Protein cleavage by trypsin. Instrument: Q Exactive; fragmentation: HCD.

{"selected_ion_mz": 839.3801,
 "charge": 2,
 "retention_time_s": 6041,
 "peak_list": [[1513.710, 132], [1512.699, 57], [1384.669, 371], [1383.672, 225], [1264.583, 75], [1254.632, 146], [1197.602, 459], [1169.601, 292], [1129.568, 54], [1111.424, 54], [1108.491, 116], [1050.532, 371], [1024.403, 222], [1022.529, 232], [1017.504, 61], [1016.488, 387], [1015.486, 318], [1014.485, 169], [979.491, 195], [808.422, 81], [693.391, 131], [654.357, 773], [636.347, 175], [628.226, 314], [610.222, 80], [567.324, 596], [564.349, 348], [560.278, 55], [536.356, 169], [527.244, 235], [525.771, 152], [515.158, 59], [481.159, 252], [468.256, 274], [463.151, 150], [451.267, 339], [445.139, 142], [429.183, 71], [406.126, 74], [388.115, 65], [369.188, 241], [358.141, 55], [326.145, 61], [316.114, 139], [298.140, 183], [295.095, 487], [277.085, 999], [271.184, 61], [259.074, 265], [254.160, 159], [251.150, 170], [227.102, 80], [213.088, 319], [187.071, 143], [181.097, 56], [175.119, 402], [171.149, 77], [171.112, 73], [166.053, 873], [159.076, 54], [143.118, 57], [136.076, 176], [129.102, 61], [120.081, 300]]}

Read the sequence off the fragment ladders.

The precursor ion (m/z 839.3801, charge 2+) has a neutral mass of 1676.746 Da.

Starting from water plus a proton (19.018), the y series reads from the C-terminus:
y1 166.053: +147.035 = M(+15.99)
y2 295.095: +129.042 = E
y 481.159: +186.064 = a gap that may be W, or A + D, or E + G (this step gives no order)
y 628.226: +147.067 = F
y 1024.403: +396.177 = an unresolved gap
y 1111.424: +87.021 = S
Subtracting the last y ion from MH+: 566.33 = an unresolved gap

b ladder from the N-terminus, baseline proton = 1.007:
b2 254.160: +253.153 = a gap that may be P + R (this step gives no order)
b3 369.188: +115.028 = D
b4 468.256: +99.068 = V
b5 567.324: +99.068 = V
b6 654.357: +87.033 = S
b8 808.422: +154.065 = a gap that may be G + P (this step gives no order)
b10 979.491: +171.069 = a gap that may be G + N (this step gives no order)
b11 1050.532: +71.041 = A
b12 1197.602: +147.070 = F
b13 1254.632: +57.030 = G
b14 1383.672: +129.040 = E
b15 1512.699: +129.027 = E
How far from the last b ion to MH+ minus water? 147.04 = M(+15.99)

Combined: <gap 253.153>DVVS<gap 154.065><gap 171.069>AFGEEM(ox). These steps give only the mass of each gap.

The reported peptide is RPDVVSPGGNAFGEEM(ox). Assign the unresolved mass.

RP weighs 253.154, for the gap of 253.153.
PG weighs 154.074, for the gap of 154.065.
GN weighs 171.064, for the gap of 171.069.
Whole peptide: calculated 1676.746 Da, measured 1676.746.

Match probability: 0.99
Peaks accounted for:
m/z 277.085: y2-H2O
m/z 166.053: y1
m/z 654.357: b6
m/z 567.324: b5
m/z 295.095: y2
m/z 1197.602: b12
m/z 1050.532: b11
m/z 1384.669: b14+i
m/z 213.088: internal PD
m/z 628.226: y5
m/z 120.081: imm. F
m/z 1169.601: a12
m/z 468.256: b4
m/z 481.159: y4
m/z 369.188: b3
m/z 1383.672: b14
m/z 1024.403: y10
m/z 979.491: b10
m/z 636.347: b6-H2O
m/z 254.160: b2
m/z 525.771: b11^2
m/z 463.151: y4-H2O
m/z 1254.632: b13
m/z 187.071: internal GE
m/z 316.114: internal GEE
m/z 808.422: b8
m/z 610.222: y5-H2O
m/z 406.126: y3-H2O
m/z 326.145: internal PGGN
m/z 1512.699: b15
m/z 159.076: internal GE-CO
m/z 1111.424: y11